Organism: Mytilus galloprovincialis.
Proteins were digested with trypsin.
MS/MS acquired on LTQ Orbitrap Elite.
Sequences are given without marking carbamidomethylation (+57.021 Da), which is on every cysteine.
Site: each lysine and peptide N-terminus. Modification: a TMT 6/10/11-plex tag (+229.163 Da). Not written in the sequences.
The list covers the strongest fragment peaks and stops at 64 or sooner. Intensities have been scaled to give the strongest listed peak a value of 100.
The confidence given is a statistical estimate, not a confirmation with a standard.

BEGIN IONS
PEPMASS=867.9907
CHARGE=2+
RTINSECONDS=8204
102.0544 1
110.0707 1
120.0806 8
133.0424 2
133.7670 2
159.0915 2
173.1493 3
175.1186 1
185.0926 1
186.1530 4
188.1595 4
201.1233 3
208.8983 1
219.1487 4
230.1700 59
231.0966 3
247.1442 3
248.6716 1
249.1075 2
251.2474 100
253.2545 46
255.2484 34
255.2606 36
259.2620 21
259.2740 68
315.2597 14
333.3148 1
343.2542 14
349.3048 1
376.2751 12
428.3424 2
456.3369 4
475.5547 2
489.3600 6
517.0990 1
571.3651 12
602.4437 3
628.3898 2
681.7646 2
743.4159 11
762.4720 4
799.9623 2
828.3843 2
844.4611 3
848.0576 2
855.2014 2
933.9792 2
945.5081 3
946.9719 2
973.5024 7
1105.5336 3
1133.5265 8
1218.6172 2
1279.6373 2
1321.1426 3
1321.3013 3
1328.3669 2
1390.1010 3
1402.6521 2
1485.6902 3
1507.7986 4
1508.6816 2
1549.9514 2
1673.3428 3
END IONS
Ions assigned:
ion	m/z
immonium E	102.0544
immonium C(cam)	133.0424
tag ion	230.1700
a1	315.2597
b1	343.2542
y1	376.2751
a2	428.3424
b2	456.3369
y2	489.3600
b3	571.3651
y3	602.4437
b4	628.3898
b5	743.4159
y4	762.4720
b6	844.4611
a7	945.5081
b7	973.5024
a8	1105.5336
b8	1133.5265
y9	1279.6373
Possible identities:
1. ILDGDTECLIK: 99%
Elemental formula: C70[13C]8H133N15[15N]2O24S; Theoretical neutral mass: 1733.9639 Da; Matched intensity: 31%; Source protein: Transforming growth factor-beta-induced protein (MGAL_10B071309, A0A8B6C1U1); Species: Mytilus galloprovincialis